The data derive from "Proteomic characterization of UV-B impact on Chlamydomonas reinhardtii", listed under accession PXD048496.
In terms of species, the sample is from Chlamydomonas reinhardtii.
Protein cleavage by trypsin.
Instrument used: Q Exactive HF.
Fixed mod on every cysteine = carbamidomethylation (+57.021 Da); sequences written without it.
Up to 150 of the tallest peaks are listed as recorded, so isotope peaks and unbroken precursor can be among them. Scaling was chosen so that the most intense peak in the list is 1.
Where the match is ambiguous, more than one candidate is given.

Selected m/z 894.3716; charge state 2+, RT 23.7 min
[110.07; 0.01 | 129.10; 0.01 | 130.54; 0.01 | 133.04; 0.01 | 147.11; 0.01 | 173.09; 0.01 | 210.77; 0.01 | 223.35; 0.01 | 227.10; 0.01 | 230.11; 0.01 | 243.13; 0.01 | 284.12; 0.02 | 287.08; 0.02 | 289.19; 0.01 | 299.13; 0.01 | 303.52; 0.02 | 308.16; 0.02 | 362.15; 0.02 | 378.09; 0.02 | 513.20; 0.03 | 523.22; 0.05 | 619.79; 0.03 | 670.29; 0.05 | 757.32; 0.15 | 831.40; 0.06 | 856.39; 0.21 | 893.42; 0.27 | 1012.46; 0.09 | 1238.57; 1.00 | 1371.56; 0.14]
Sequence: TAGCCPEGVVSFCSEK
Conf.: probable
PTMs: only the fixed ones
Formula: C72H114N20O27S3
Calculated monoisotopic mass: 1786.7324 Da
Precursor mass error: -2.1 ppm
Bonds covered: 9 of 15
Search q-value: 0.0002
Neutral mass: 1786.729 Da
Peak identities: 1238.57 (y11) | 856.39 (y7) | 757.32 (y6) | 1012.46 (y9) | 523.22 (y4) | 670.29 (y5) | 619.79 (y11^2) | 378.09 (int(GCC)) | 284.12 (int(PEG)) | 173.09 (b2) | 227.10 (int(PE)) | 133.04 (immonium C(cam)) | 230.11 (b3) | 147.11 (y1) | 129.10 (y1-18)